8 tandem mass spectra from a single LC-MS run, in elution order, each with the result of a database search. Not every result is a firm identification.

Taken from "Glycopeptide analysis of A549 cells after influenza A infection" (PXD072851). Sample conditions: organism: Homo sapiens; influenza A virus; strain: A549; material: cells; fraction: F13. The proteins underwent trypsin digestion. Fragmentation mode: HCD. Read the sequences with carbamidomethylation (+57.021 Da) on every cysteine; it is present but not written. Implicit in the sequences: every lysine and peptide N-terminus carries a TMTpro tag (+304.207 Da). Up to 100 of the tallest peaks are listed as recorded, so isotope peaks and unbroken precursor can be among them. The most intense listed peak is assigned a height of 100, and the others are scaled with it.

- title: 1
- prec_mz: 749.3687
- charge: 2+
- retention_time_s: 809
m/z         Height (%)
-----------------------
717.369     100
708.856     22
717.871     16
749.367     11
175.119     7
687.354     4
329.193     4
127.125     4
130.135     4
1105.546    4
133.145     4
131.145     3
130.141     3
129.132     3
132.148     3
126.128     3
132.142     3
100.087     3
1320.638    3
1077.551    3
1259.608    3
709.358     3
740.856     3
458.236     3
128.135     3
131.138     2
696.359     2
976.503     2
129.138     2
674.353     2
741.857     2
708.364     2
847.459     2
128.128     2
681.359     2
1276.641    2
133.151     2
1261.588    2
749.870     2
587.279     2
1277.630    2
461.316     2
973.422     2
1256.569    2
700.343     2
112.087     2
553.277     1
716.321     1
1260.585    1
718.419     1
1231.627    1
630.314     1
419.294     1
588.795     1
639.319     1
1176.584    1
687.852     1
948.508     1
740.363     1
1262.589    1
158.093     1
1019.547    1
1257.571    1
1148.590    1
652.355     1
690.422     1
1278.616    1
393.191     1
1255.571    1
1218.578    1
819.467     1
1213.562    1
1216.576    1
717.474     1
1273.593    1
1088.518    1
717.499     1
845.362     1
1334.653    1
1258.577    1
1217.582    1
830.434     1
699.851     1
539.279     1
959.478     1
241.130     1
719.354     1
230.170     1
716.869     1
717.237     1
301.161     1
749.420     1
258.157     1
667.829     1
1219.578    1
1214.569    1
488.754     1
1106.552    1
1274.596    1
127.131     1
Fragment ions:
ion	m/z
immonium R-NH3	112.087
tag reporter	126.128
tag reporter	127.125
tag reporter	127.131
tag reporter	128.128
tag reporter	128.135
tag reporter	129.132
tag reporter	129.138
tag reporter	130.135
tag reporter	130.141
tag reporter	131.138
tag reporter	131.145
tag reporter	132.142
tag reporter	132.148
tag reporter	133.145
tag reporter	133.151
y1-NH3	158.093
y1	175.119
y2-CH4SO	258.157
y3-CH4SO	329.193
y3	393.191
y4-CH4SO	458.236
b1	461.316
b5++	488.754
b6++	553.277
y5-CH4SO	587.279
b7++	588.795
a3	690.422
y6-CH4SO	716.321
parent-CH4SO++	717.369
parent-CH4SO++ M+1	717.871
b3	718.419
parent-H2O++	740.363
parent-NH3++	740.856
parent++	749.367
parent++ M+1	749.870
a4	819.467
b4-NH3	830.434
y7-CH4SO	845.362
b4	847.459
a5	948.508
b5-NH3	959.478
y8-CH4SO	973.422
b5	976.503
a6	1077.551
b6-NH3	1088.518
b6	1105.546
b6 M+1	1106.552
a7	1148.590
b7	1176.584
Peptide call: RQEEEEAM[Oxidation]R (confidence 0.90)

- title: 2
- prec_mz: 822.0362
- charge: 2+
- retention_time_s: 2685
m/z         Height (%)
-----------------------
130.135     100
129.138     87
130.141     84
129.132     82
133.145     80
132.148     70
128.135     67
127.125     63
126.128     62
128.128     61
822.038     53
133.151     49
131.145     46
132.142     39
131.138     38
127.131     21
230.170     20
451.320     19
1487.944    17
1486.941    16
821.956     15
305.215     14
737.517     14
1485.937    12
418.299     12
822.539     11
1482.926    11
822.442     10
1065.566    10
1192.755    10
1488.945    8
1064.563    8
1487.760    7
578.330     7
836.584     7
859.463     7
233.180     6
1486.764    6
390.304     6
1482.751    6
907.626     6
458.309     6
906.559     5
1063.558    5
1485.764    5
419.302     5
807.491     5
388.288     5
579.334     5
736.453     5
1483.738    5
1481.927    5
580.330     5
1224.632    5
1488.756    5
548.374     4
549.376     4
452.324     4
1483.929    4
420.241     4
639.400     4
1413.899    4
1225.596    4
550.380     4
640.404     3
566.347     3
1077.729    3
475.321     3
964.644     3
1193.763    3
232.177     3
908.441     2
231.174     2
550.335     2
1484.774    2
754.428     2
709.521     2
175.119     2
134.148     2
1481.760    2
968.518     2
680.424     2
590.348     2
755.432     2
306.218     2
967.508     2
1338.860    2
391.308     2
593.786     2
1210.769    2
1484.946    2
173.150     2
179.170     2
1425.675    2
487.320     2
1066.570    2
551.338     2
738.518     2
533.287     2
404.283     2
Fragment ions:
ion	m/z
tag reporter	126.128
tag reporter	127.125
tag reporter	127.131
tag reporter	128.128
tag reporter	128.135
tag reporter	129.132
tag reporter	129.138
tag reporter	130.135
tag reporter	130.141
tag reporter	131.138
tag reporter	131.145
tag reporter	132.142
tag reporter	132.148
tag reporter	133.145
tag reporter	133.151
tag reporter	134.148
cleaved tag	305.215
cleaved tag M+1	306.218
y1	451.320
y1 M+1	452.324
y2	566.347
a1	709.521
y4	736.453
b1	737.517
b1 M+1	738.518
y5	807.491
parent++	822.038
parent++ M+1	822.539
b2	836.584
y6	906.559
b3	907.626
b4	964.644
b5	1077.729
b6	1192.755
b6 M+1	1193.763
Peptide call: KVAGLDK (confidence 0.99)

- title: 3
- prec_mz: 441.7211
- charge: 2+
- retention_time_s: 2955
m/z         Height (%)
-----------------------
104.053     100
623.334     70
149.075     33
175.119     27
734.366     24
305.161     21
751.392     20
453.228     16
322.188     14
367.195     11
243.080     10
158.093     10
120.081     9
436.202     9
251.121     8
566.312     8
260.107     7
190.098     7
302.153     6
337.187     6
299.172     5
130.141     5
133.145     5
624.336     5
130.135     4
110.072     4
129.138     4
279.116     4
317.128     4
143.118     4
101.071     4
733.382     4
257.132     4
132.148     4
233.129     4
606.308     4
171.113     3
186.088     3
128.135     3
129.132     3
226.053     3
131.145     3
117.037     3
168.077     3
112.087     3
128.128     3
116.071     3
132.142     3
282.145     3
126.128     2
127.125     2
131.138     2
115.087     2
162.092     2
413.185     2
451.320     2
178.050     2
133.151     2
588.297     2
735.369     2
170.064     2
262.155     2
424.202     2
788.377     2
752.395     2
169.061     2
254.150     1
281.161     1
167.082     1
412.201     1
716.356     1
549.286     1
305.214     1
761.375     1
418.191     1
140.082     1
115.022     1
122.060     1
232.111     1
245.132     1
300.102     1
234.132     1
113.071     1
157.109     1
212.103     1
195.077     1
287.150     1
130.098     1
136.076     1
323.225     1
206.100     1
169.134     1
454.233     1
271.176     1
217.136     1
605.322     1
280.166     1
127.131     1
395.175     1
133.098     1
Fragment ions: none
Peptide call: none found

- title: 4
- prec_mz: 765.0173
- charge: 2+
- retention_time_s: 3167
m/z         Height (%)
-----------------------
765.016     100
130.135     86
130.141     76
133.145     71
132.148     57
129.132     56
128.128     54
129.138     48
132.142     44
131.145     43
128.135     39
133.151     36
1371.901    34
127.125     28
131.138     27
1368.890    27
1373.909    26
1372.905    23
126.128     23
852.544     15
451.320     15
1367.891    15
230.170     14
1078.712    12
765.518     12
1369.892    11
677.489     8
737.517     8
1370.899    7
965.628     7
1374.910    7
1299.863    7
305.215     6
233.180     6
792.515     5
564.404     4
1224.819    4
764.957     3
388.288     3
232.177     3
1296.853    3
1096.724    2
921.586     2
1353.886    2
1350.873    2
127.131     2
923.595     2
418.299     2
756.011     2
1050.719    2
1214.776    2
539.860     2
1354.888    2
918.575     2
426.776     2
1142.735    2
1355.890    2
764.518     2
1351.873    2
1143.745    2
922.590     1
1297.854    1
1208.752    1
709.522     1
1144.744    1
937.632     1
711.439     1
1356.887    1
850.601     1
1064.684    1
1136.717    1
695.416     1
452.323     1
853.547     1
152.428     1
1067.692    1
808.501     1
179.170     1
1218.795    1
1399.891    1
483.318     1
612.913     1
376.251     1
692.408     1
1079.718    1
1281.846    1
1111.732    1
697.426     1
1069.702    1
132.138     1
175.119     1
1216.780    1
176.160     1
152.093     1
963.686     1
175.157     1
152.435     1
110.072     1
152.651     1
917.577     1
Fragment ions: none
Peptide call: not identified

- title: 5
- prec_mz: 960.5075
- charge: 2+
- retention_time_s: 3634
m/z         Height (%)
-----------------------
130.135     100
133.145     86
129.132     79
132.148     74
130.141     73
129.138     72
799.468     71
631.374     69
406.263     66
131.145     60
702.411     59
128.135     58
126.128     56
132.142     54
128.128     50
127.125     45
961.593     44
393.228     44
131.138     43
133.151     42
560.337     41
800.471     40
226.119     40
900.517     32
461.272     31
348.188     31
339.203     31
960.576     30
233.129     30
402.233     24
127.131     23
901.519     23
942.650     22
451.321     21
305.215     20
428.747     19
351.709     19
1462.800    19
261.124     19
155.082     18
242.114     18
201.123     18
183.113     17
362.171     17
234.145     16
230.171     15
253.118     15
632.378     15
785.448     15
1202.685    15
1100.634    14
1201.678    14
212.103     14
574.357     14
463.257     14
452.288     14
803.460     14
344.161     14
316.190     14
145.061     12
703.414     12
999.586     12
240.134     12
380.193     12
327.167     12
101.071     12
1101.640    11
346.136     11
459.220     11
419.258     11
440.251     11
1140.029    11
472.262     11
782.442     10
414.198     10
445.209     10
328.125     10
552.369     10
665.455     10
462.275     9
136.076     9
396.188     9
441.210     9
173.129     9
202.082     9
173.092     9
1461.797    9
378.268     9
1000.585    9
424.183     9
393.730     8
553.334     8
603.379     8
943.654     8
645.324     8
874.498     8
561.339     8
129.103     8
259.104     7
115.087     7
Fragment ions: none
Peptide call: unassigned

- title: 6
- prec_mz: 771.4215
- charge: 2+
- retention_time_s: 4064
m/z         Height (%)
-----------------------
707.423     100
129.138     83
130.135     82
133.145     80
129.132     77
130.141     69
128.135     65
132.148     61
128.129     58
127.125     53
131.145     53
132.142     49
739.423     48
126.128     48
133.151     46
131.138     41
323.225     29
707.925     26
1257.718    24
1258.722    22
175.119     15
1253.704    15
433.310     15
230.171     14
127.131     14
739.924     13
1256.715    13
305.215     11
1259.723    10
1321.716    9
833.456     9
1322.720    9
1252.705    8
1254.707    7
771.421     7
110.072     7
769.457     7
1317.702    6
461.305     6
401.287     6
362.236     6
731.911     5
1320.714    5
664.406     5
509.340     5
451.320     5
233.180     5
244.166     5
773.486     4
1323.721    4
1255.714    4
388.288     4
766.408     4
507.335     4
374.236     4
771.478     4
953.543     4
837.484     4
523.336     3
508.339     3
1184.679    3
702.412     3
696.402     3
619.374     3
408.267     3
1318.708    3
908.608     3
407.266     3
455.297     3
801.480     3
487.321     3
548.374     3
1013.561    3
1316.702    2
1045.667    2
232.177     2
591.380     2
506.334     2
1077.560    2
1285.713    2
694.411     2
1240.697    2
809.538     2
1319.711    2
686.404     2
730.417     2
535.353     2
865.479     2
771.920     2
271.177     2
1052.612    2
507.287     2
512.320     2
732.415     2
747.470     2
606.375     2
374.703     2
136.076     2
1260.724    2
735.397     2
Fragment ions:
ion	m/z
tag reporter	126.128
tag reporter	127.125
tag reporter	127.131
tag reporter	128.129
tag reporter	128.135
tag reporter	129.132
tag reporter	129.138
tag reporter	130.135
tag reporter	130.141
tag reporter	131.138
tag reporter	131.145
tag reporter	132.142
tag reporter	132.148
tag reporter	133.145
tag reporter	133.151
y1	175.119
y2-NH3	271.177
cleaved tag	305.215
b1	362.236
y3	401.287
a2	433.310
b2	461.305
y4-H2O	512.320
a4	591.380
b4	619.374
b5-CH4SO	702.412
parent-CH4SO++	739.423
parent-CH4SO++ M+1	739.924
b5	766.408
parent++	771.421
parent++ M+1	771.920
b6-CH4SO	801.480
a6	837.484
b6	865.479
b8-CH4SO	1077.560
Peptide call: GVGTM[Oxidation]VM[Oxidation]ELIR (confidence 0.90)

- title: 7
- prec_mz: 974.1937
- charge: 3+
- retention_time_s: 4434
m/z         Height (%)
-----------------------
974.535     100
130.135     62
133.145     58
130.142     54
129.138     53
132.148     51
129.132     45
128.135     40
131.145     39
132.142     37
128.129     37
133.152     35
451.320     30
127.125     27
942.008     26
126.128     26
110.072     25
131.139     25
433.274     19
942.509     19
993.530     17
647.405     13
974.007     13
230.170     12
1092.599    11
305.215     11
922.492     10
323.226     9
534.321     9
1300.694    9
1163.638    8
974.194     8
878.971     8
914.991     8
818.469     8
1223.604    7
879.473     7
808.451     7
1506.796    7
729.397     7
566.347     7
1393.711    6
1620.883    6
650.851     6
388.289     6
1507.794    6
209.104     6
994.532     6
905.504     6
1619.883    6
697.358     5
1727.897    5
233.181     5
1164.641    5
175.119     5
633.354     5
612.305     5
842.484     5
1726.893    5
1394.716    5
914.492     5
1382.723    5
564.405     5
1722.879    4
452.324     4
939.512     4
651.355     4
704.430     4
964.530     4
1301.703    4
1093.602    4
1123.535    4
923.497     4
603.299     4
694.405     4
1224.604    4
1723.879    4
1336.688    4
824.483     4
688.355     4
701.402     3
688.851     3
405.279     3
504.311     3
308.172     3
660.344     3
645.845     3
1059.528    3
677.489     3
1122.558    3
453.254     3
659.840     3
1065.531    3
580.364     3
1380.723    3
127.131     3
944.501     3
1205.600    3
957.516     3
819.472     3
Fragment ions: none
Peptide call: none found
Some peaks fit a peptide that may have been co-isolated: QTIGNSCGTIGLIHAVANNQDK (3+), giving y1 451.320, b2 534.321, y2 566.347, b3 647.405, y3 694.405, b4 704.430, y4 808.451, b5 818.469, b6 905.504, y5 922.492, y6 993.530, b7 1065.531, y7 1092.599, b8 1122.558, y8 1163.638, b9 1223.604, y9 1300.694, b10 1336.688, b11 1393.711, b12 1506.796, b13 1619.883

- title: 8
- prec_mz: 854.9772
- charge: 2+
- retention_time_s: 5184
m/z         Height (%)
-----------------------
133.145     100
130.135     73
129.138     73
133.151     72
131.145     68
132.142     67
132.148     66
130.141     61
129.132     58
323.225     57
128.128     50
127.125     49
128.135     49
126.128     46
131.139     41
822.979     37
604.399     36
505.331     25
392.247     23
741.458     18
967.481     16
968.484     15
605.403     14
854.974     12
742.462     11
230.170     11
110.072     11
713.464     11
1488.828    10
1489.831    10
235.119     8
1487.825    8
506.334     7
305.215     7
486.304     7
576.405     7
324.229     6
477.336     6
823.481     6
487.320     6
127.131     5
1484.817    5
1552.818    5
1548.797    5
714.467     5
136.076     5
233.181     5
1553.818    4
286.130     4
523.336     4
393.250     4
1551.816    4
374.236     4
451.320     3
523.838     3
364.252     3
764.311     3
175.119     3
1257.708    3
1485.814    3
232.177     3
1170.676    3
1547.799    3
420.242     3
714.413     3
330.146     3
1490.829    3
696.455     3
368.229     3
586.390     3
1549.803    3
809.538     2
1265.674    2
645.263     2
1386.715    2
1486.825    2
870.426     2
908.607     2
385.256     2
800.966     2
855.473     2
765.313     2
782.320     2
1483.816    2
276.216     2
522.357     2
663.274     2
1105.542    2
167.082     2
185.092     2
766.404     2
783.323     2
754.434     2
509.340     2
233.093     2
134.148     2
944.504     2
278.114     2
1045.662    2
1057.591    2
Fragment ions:
ion	m/z
tag reporter	126.128
tag reporter	127.125
tag reporter	127.131
tag reporter	128.128
tag reporter	128.135
tag reporter	129.132
tag reporter	129.138
tag reporter	130.135
tag reporter	130.141
tag reporter	131.139
tag reporter	131.145
tag reporter	132.142
tag reporter	132.148
tag reporter	133.145
tag reporter	133.151
tag reporter	134.148
y1	175.119
cleaved tag	305.215
y3-NH3	368.229
y3	385.256
y4	486.304
y6	714.413
parent-CH4SO++	822.979
parent-CH4SO++ M+1	823.481
parent++	854.974
parent++ M+1	855.473
y8	944.504
y9	1057.591
y10	1170.676
y11	1257.708
Peptide call: M[Oxidation]SLLTEVETPIR (confidence 0.90)